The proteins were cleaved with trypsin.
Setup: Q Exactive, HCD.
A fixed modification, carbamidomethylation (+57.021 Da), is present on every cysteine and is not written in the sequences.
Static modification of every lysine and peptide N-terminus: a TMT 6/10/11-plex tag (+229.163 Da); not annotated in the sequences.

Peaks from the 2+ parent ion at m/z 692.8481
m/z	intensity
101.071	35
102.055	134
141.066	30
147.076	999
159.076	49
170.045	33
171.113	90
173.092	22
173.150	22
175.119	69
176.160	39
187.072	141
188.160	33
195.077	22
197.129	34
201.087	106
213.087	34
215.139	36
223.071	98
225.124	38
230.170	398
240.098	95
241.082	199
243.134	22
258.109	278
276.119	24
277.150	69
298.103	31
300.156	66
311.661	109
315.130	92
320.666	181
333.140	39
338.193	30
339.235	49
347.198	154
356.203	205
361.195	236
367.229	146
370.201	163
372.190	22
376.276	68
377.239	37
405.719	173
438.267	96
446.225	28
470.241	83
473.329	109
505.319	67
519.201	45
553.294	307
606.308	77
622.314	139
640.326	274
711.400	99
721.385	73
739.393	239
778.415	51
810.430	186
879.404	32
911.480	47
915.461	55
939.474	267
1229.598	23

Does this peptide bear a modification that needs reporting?
Negative.

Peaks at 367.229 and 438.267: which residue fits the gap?
Subtraction gives 71.038, which matches the residue mass of alanine (A) (71.037).

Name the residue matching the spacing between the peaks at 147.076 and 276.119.
The gap equals 129.043 and corresponds to glutamate (E), which has a residue mass of 129.043.

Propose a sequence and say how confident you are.
HADSVAELGEQ
How sure: 99%

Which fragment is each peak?
147.08 → y1
230.17 → intact tag
553.29 → b3
258.11 → y2-H2O
640.33 → b4
939.47 → b7
739.39 → b5
361.20 → b5-H2O^2+
810.43 → b6
405.72 → b6^2+
370.20 → b5^2+
367.23 → b1
187.07 → internal AD
622.31 → b4-H2O
102.06 → imm E
201.09 → internal AE
711.40 → a5
438.27 → b2
315.13 → y3-H2O
171.11 → internal VA
470.24 → b7^2+
721.39 → b5-H2O
300.16 → internal VAE
159.08 → internal AD-CO
339.24 → a1
911.48 → a7
333.14 → y3
225.12 → internal EL-H2O
215.14 → internal EL-CO
101.07 → imm Q
446.23 → y4
276.12 → y2
243.13 → internal EL
173.09 → internal AE-CO